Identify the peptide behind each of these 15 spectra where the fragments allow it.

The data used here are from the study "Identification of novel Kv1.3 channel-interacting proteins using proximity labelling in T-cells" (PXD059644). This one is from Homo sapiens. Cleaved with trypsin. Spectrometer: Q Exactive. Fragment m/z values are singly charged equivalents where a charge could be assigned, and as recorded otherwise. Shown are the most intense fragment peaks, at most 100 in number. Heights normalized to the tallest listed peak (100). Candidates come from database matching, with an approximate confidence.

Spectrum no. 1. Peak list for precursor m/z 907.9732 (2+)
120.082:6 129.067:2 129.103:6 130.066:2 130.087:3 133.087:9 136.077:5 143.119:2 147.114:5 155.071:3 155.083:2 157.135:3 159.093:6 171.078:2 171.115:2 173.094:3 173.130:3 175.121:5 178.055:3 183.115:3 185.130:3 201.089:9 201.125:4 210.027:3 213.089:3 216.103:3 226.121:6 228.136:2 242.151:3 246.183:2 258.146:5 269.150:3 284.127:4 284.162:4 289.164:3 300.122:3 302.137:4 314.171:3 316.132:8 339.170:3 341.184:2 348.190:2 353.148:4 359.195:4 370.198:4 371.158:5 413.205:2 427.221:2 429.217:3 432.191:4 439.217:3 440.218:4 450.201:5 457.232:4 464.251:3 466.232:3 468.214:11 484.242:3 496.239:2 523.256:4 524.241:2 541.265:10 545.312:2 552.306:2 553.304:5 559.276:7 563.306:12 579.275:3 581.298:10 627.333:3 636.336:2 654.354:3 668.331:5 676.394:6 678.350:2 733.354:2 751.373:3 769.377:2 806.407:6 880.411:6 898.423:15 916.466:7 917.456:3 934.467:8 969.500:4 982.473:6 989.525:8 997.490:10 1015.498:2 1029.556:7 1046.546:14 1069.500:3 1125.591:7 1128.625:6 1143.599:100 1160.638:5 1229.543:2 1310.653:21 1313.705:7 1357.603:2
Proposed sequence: AETSLGIPGPSEISTEVK (99%)
Peak identities:
1143.60,y11
1046.55,y10
563.31,y5
468.21,PGPSE internal
541.27,b6-H2O
581.30,PGPSEI internal
201.09,b2
989.53,y9
1313.71,y13
1125.59,y11-H2O
559.28,b6
676.39,y6
129.10,y1-H2O
147.11,y1
371.16,b4-H2O
258.15,SLG internal
302.14,b3
359.20,TSLG internal
284.13,b3-H2O
654.35,b7-H2O
484.24,b5-H2O
173.09,a2
339.17,PGPS internal
130.09,y1-NH3
427.22,PSEI internal
246.18,y2

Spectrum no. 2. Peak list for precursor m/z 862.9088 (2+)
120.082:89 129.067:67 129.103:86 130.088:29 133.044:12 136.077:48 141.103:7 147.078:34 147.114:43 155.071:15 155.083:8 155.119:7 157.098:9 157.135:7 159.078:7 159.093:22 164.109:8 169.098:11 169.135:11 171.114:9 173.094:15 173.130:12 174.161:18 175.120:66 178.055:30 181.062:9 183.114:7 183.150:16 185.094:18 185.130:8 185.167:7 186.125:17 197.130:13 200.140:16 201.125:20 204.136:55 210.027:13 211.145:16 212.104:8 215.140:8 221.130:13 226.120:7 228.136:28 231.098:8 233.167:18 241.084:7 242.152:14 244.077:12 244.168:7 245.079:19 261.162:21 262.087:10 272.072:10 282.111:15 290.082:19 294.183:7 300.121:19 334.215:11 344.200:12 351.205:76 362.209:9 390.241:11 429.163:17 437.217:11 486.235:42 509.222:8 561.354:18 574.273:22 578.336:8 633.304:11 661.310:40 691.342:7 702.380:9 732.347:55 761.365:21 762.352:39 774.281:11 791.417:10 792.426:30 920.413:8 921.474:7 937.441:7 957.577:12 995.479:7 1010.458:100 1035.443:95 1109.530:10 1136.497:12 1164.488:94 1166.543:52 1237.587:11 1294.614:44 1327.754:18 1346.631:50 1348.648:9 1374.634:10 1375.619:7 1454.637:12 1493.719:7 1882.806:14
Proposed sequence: RDVDFEGTDEPIFGK (99%)
Peak identities:
1035.44,b9
1164.49,b10
120.08,imm F
129.10,y1-H2O
351.21,y3
204.14,y2
1346.63,a12
147.11,y1
486.24,b4
762.35,b6
130.09,y1-NH3
186.13,y2-H2O
1136.50,a10
633.30,b5
1374.63,b12
920.41,b8
509.22,b9-H2O++

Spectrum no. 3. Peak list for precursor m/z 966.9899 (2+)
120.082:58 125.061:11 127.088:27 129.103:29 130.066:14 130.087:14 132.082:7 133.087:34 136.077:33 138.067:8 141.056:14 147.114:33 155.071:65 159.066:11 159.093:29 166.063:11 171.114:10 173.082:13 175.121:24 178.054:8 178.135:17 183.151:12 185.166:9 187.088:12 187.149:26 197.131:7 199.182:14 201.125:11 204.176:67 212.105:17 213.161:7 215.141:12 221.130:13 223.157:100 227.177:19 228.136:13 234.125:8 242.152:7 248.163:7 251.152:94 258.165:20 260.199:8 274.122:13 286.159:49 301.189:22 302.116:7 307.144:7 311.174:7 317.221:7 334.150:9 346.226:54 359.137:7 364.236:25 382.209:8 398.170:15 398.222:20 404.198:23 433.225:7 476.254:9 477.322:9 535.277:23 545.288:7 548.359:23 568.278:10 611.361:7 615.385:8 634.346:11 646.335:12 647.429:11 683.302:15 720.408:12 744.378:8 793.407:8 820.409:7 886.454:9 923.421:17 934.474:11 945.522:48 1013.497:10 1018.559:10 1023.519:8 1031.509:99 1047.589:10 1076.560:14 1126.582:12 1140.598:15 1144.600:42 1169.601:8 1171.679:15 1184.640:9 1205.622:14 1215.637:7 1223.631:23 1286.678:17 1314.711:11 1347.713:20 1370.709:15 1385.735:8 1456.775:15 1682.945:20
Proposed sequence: VWFADGILPNGEVADTTK (99%)
Peak identities:
1031.51,y10
120.08,imm F
286.16,b2
1144.60,y11
147.11,y1
159.09,imm W
129.10,y1-H2O
535.28,y5
258.17,a2
398.17,PNGE internal
130.09,y1-NH3
1126.58,y11-H2O
634.35,y6
1314.71,y13
1013.50,y10-H2O
568.28,PNGEVA internal
382.21,LPNG internal
433.23,b3
820.41,y8
248.16,y2

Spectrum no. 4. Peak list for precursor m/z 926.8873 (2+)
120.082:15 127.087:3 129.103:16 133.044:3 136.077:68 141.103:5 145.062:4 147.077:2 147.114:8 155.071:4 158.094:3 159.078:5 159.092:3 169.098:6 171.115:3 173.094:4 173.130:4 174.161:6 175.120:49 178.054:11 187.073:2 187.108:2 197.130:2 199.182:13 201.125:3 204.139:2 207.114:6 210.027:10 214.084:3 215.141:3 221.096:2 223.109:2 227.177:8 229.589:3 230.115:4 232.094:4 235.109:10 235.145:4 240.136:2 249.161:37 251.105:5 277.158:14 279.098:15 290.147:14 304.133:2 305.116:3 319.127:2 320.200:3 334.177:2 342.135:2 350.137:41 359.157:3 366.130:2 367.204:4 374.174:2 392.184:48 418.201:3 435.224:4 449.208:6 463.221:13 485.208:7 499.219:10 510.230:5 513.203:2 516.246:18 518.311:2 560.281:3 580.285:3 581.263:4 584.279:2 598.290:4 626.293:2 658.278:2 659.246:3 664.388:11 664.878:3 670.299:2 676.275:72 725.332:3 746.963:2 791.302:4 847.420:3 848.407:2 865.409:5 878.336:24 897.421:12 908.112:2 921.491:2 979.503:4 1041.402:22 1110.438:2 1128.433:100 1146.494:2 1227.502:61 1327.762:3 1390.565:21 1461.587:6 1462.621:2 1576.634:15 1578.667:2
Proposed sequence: LYDAYVSYSDC(cam)PEDR (99%)
Peak identities:
1128.43,y9
676.28,y5
136.08,imm Y
1227.50,y10
175.12,y1
392.18,b3
350.14,YDA internal
249.16,a2
878.34,y7
1041.40,y8
1390.57,y11
516.25,y4
279.10,YD internal
1576.63,y13
290.15,y2
277.16,b2
463.22,b4
235.11,AY internal
499.22,y4-NH3
169.10,VS-H2O internal
449.21,DAYV internal
207.11,AY-CO internal
251.11,SY internal
159.08,DA-CO internal
435.22,a4
598.29,a5
791.30,y6
659.25,y5-NH3
158.09,y1-NH3
133.04,imm C(cam)
223.11,SY-CO internal
187.07,DA internal
334.18,AYV internal
513.20,YDAY internal
626.29,b5
187.11,VS internal
366.13,YSD internal
374.17,b3-H2O

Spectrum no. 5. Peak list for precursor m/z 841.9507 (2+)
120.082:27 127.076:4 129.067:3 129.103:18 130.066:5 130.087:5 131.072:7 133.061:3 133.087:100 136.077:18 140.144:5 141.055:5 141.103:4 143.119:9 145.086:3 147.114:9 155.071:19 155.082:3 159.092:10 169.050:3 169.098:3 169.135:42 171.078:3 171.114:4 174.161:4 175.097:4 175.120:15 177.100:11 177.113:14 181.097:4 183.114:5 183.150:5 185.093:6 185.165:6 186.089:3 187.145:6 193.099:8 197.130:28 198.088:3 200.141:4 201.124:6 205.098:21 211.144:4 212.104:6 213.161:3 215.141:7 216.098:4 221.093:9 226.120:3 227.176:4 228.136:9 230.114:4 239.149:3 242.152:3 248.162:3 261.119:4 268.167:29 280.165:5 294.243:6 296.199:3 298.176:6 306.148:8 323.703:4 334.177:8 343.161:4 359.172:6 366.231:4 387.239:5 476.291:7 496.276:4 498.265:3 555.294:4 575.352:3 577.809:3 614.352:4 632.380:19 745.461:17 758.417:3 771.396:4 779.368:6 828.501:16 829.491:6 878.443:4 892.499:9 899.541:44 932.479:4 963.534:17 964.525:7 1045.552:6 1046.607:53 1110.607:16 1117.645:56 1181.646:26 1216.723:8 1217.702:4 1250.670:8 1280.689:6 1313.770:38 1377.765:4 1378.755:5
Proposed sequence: GFTPVAFAM(ox)LGVTTVR (99%)
Peak identities:
1117.65,y11-CH4SO
1046.61,y10-CH4SO
899.54,y9-CH4SO
1313.77,y13-CH4SO
268.17,PVA internal
120.08,imm F
1181.65,y11
205.10,b2
632.38,y6
745.46,y7
963.53,y9
828.50,y8-CH4SO
1110.61,y10
175.12,y1
892.50,y8
306.15,b3
476.29,y4
298.18,TPV internal
280.17,TPV-H2O internal
1377.77,y13
555.29,b6-H2O
575.35,y5

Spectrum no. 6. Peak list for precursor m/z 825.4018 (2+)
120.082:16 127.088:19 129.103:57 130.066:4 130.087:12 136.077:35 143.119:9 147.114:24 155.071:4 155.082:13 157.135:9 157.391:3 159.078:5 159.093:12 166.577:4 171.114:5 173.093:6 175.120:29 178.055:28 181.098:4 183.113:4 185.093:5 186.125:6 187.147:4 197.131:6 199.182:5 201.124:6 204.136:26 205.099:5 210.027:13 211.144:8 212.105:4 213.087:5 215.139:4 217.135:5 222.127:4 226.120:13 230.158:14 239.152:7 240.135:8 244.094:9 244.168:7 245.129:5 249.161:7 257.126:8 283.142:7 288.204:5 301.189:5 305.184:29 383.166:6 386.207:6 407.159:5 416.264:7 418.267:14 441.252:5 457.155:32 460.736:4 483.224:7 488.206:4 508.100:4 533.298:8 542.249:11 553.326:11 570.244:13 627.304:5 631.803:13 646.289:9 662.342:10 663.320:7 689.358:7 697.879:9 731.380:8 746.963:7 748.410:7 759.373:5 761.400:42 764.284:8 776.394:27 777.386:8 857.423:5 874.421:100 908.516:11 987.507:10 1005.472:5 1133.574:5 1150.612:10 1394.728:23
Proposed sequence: KQENYIPDEDLTGK (99%)
Peak identities:
874.42,y8
129.10,y1-H2O
136.08,imm Y
305.18,y3
776.39,b6
204.14,y2
147.11,y1
418.27,y4
570.24,PDEDL internal
130.09,y1-NH3
662.34,y6
987.51,y9
646.29,b5-NH3
240.14,b2-NH3
533.30,y5
239.15,b2-H2O
748.41,a6
663.32,b5
483.22,b4-NH3
386.21,b3
186.13,y2-H2O
759.37,b6-NH3
407.16,ENY internal

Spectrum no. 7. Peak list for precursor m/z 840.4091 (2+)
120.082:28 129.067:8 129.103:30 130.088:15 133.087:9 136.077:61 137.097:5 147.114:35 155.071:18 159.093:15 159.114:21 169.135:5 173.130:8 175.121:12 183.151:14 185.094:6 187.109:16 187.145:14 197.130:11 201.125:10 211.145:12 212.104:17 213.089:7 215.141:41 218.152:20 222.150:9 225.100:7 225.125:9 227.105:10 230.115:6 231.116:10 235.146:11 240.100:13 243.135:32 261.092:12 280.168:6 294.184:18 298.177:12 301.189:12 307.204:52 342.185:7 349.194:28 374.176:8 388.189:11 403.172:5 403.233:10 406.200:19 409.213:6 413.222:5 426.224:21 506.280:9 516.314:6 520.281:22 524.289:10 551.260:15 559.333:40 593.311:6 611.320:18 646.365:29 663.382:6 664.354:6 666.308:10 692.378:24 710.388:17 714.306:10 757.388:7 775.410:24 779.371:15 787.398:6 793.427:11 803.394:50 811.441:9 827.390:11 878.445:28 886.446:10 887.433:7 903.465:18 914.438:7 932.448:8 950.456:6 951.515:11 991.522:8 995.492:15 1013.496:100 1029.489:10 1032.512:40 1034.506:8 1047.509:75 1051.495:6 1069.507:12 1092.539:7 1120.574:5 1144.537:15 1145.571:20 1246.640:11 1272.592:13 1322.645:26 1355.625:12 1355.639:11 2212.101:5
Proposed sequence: FTVDGIPYFVDHNR (90%)
Peak identities:
1047.51,y8
136.08,imm Y
120.08,imm F
426.22,y3
175.12,y1
231.12,b2-H2O
1029.49,y8-H2O
932.45,y7-H2O
787.40,y6
950.46,y7

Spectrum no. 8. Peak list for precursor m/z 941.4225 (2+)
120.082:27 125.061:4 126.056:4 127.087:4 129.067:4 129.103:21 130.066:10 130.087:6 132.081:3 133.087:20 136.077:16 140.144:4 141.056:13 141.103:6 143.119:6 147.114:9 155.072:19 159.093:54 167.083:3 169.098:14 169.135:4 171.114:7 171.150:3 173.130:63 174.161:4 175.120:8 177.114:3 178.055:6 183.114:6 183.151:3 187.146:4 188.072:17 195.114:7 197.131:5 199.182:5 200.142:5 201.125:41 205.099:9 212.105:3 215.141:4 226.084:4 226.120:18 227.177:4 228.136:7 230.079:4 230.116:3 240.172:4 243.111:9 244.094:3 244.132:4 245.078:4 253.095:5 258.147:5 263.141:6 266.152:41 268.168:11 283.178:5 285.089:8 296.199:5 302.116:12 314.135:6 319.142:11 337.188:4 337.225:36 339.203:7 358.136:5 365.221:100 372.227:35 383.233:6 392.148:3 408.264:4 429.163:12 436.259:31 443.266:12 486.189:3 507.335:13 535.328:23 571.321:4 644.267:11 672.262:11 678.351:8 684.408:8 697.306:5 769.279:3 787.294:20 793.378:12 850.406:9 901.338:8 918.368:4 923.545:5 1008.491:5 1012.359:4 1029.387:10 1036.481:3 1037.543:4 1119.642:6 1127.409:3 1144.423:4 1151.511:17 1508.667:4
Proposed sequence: AVPPAVPTDDGWDNQNW (90%)
Peak identities:
365.22,b4
159.09,imm W
266.15,PPA internal
337.23,a4
436.26,b5
535.33,b6
507.34,a6
302.12,y2-NH3
429.16,PTDD internal
268.17,b3
319.14,y2
672.26,PTDDGW internal
205.10,y1
171.11,b2
143.12,a2
314.14,PTD internal
358.14,DNQ internal
408.26,a5
240.17,a3
486.19,PTDDG internal

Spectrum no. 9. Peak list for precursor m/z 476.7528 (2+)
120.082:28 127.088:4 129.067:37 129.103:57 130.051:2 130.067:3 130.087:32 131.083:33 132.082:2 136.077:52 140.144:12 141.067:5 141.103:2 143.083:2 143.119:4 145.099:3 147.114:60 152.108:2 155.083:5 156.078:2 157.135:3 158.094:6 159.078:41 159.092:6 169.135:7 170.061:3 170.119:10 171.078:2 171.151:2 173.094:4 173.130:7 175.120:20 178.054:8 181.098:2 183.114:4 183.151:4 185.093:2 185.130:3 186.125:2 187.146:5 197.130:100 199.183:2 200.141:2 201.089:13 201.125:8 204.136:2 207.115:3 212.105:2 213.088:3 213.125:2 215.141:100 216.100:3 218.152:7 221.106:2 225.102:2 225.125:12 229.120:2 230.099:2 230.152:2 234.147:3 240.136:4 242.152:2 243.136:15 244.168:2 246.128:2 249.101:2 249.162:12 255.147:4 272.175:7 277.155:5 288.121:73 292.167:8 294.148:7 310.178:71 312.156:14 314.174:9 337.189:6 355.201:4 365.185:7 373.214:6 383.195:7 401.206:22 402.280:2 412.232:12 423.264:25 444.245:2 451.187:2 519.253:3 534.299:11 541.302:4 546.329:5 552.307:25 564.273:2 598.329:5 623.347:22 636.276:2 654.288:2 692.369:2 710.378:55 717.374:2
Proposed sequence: EISAELYK (99%)
Peak identities:
215.14,a2
288.12,SAE internal
310.18,y2
147.11,y1
129.10,y1-H2O
710.38,y6
136.08,imm Y
159.08,SA internal
131.08,SA-CO internal
130.09,y1-NH3
552.31,y4
423.26,y3
401.21,b4
623.35,y5
243.14,b2
312.16,b3-H2O
201.09,AE internal
412.23,y7++
225.13,b2-H2O
249.16,LY-CO internal
534.30,y4-H2O
314.17,AEL internal
201.13,IS internal
292.17,y2-H2O
383.20,b4-H2O
173.13,IS-CO internal
373.21,a4
277.16,LY internal
141.07,SA-H2O internal
183.11,IS-H2O internal
173.09,AE-CO internal
692.37,y6-H2O

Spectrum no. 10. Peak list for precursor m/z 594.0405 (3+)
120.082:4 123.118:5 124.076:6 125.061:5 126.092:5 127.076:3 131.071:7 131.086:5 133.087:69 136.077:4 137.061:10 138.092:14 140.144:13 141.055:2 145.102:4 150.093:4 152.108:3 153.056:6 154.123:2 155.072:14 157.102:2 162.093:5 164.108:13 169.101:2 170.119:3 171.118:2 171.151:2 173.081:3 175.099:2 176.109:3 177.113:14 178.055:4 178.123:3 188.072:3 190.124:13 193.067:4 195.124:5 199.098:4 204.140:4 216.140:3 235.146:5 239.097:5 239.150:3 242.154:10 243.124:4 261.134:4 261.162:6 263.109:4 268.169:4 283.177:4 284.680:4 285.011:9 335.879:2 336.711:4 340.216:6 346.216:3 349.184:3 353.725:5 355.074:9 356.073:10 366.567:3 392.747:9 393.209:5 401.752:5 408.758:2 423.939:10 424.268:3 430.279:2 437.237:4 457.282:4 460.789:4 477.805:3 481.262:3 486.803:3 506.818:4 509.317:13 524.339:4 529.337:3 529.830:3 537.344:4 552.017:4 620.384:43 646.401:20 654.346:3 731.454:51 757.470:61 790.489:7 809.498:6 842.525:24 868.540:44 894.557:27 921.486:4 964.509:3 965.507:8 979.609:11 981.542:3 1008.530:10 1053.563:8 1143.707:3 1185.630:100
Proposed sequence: VQGALVRRVFLLGVPR (60%)
Peak identities:
620.38,b11++
979.61,b9
353.73,b7-H2O++
120.08,imm F

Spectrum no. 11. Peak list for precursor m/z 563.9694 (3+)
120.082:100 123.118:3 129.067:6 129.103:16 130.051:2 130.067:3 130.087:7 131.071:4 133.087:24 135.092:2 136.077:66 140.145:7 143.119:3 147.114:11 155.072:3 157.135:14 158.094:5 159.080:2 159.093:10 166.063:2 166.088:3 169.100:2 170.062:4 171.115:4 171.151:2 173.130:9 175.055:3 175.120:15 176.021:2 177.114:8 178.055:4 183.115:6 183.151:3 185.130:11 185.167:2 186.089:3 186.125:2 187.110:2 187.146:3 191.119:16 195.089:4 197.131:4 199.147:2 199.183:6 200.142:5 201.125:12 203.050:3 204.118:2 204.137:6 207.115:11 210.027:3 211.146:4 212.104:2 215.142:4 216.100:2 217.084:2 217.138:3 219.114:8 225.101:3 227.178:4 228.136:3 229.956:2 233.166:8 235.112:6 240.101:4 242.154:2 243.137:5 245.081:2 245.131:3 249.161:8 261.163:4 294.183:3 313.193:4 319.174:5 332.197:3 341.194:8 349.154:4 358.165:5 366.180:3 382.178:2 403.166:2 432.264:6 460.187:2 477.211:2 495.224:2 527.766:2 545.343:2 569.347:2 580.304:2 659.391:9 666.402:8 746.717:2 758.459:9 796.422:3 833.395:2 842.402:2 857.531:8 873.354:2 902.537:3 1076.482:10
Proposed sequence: EQYGQQVVVNLLGSR (99%)
Peak identities:
136.08,imm Y
175.12,y1
758.46,y7
659.39,y6
857.53,y8
432.26,y4
158.09,y1-NH3
319.17,y3
240.10,b2-H2O
349.15,QYG internal
245.13,y2-NH3
545.34,y5
460.19,b4-H2O
833.40,b7
403.17,b3-H2O
477.21,QYGQ internal

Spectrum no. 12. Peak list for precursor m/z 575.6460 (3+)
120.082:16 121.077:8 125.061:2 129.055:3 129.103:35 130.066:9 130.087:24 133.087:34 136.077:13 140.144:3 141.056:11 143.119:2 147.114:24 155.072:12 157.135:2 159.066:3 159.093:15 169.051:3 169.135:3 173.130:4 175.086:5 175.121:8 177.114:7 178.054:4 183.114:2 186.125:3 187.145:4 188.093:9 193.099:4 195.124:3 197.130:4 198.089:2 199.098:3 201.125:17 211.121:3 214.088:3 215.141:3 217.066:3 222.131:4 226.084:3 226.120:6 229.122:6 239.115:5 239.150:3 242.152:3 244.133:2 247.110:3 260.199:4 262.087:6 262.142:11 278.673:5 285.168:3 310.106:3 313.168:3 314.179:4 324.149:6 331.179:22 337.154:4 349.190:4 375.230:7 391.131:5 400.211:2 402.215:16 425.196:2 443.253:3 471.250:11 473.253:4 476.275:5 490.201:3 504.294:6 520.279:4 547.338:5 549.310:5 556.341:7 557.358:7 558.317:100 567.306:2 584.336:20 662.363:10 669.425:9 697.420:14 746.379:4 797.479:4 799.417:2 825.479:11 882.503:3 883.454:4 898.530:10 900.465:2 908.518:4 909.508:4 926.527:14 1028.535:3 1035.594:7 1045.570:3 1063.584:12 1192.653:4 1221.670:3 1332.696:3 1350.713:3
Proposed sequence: RQWLLQTHWTLDK (99%)
Peak identities:
129.10,y1-H2O
147.11,y1
130.09,y1-NH3
584.34,b4
159.09,imm W
926.53,b7
697.42,b5
1063.58,b8
262.14,y2
471.25,b3
825.48,b6
662.36,y5
898.53,a7
669.43,a5
556.34,a4
375.23,y3
1035.59,a8
476.28,y4
908.52,b7-H2O
797.48,a6
909.51,b7-NH3
1045.57,b8-H2O
285.17,b2
1350.71,b10
1332.70,b10-H2O
443.25,a3
567.31,b4-NH3
425.20,THW internal
900.47,y7
799.42,y6
244.13,y2-H2O
400.21,y6++

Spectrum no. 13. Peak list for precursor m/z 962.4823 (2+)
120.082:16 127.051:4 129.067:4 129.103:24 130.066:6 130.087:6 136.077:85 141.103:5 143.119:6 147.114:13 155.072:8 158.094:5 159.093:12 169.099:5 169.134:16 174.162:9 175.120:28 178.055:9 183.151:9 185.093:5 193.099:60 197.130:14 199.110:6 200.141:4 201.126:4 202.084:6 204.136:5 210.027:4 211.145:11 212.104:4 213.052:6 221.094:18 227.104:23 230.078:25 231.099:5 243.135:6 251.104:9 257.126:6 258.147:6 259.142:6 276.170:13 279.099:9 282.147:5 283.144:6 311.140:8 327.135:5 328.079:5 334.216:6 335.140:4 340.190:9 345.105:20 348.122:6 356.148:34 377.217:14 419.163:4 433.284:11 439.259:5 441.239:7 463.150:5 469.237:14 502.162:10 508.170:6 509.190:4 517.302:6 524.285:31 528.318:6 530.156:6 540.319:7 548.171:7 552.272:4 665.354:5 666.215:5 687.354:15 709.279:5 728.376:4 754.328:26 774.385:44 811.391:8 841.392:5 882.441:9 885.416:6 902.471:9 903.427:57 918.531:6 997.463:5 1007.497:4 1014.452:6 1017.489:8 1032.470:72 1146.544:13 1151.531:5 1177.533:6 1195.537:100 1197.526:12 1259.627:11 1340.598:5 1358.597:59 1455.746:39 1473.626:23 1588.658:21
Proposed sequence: LPEEPVLEDEQQQLEK (90%)
Peak identities:
1455.75,y12
129.10,y1-H2O
469.24,b4
147.11,y1
1146.54,y9
1259.63,y10
211.15,b2
183.15,a2
340.19,b3
902.47,y7
1017.49,y8
441.24,a4
130.09,y1-NH3
517.30,y4
258.15,y2-H2O
665.35,b6
728.38,y12++

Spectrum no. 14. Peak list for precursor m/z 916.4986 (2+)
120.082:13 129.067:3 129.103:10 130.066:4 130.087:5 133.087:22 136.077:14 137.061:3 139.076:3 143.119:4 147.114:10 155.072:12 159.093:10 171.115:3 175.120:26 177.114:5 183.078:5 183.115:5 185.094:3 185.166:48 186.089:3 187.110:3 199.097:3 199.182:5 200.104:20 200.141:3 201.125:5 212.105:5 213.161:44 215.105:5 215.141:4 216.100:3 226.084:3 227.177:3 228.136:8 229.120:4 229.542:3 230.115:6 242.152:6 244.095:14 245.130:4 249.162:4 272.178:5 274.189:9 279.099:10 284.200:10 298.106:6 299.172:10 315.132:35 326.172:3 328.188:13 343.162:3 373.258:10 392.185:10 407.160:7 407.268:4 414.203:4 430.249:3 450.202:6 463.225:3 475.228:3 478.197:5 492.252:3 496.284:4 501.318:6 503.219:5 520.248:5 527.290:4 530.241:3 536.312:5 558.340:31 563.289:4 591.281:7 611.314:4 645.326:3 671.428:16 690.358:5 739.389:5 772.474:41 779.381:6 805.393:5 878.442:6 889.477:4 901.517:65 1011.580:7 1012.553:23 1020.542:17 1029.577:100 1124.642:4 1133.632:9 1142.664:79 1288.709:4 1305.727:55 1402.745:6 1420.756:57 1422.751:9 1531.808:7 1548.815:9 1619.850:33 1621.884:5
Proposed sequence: LVAQDYLQETLGQVVR (99%)
Peak identities:
1029.58,y9
1142.66,y10
901.52,y8
1420.76,y12
1305.73,y11
185.17,a2
213.16,b2
772.47,y7
315.13,AQD internal
1619.85,y14
558.34,y5
175.12,y1
1012.55,y9-NH3
200.10,AQ internal
671.43,y6
136.08,imm Y
244.10,QD internal
284.20,b3
392.19,DYL internal
299.17,VAQ internal
373.26,y3
279.10,DY internal
274.19,y2
1548.82,y13
228.14,QV internal
407.16,QDY internal
501.32,y4
242.15,LQ internal
1402.75,y12-H2O
478.20,AQDY internal
520.25,QDYL internal
690.36,b6
215.14,TL internal
1124.64,y10-H2O
414.20,VAQD internal
143.12,VA-CO internal
527.29,b5
1288.71,y11-NH3
171.12,VA internal
186.09,GQ internal
216.10,QD-CO internal
200.14,QV-CO internal

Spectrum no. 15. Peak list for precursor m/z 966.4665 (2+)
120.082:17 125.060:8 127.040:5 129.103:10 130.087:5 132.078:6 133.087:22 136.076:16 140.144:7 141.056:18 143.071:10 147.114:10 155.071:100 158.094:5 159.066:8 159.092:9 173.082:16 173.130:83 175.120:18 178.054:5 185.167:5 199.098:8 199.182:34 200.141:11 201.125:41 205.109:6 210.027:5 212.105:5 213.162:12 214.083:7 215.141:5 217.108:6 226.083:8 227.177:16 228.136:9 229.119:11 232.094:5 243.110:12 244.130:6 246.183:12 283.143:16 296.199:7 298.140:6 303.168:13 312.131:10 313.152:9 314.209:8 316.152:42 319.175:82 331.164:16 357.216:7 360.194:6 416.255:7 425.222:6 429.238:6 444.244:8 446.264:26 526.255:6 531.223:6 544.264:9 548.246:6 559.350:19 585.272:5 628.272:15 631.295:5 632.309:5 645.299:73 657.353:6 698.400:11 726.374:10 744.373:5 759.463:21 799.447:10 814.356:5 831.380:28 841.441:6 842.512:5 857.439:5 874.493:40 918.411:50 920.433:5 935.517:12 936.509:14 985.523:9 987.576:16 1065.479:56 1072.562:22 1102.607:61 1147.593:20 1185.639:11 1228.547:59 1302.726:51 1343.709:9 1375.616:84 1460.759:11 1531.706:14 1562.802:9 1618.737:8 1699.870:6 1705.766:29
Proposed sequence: ILSSGVFYFSWPNDGSR (99%)
Peak identities:
1375.62,y11
319.18,y3
645.30,y6
1228.55,y10
1065.48,y9
918.41,y8
199.18,a2
1705.77,y15
831.38,y7
175.12,y1
120.08,imm F
227.18,b2
136.08,imm Y
331.16,SSGV internal
628.27,y6-NH3
1531.71,y13
159.09,imm W
1618.74,y14
314.21,b3
214.08,SSG-H2O internal
296.20,b3-H2O
244.13,SGV internal
531.22,y5-NH3
548.25,y5
158.09,y1-NH3
814.36,y7-NH3
232.09,SSG internal